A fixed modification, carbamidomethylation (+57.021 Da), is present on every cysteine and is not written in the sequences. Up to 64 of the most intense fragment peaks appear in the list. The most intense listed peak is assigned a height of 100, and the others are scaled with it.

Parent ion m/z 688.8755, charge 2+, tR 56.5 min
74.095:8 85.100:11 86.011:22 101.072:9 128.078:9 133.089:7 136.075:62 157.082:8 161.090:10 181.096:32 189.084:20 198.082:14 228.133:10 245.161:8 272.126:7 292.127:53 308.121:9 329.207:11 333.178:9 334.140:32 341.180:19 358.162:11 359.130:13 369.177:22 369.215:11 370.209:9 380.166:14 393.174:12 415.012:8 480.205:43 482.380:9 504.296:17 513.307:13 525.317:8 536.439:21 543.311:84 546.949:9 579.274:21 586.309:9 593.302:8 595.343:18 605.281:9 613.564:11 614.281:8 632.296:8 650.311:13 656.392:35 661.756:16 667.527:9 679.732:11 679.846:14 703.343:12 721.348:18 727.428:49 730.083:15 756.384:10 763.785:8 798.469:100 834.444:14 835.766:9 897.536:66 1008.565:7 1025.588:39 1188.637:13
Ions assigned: {"imm(Q)": 101.07, "imm(Y)": 136.08, "a2": 161.09, "b2": 189.08, "internal-QV": 228.13, "internal-YQ": 292.13, "y3": 333.18, "b3-H2O": 334.14, "internal-QVAA": 370.21, "internal-TYQ": 393.17, "b4": 480.21, "y10-H2O^2+": 504.30, "y10^2+": 513.31, "y5": 543.31, "b5": 579.27, "y11-NH3^2+": 586.31, "b6-H2O": 632.30, "b6": 650.31, "y6": 656.39, "b7-H2O": 703.34, "b7": 721.35, "y7": 727.43, "y8": 798.47, "b8": 834.44, "y9": 897.54, "y10-NH3": 1008.57, "y10": 1025.59, "y11": 1188.64}
Match: STYQVAALPLDAK
How sure: 99%
Molecular formula: C62H101N15O20
Calculated monoisotopic mass: 1375.7347 Da
Error: +1.2 ppm
Share of listed intensity explained: 64%
Cleavages seen: 8 of 12
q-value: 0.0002
Protein: Uncharacterized protein (L484_017847, W9R0G1)
Measured neutral mass: 1375.736 Da

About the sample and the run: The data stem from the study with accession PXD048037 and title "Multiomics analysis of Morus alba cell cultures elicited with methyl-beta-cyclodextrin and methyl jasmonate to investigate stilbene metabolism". Sampled organism(s): Morus alba. Conditions of this sample: material: suspension culture cells; extract: total protein, phenol extraction, tryptic digest; time: 48 h. Peptides were generated by digestion with trypsin. MS2 spectra: CID, acquired on 6550 iFunnel Q-TOF LC/MS.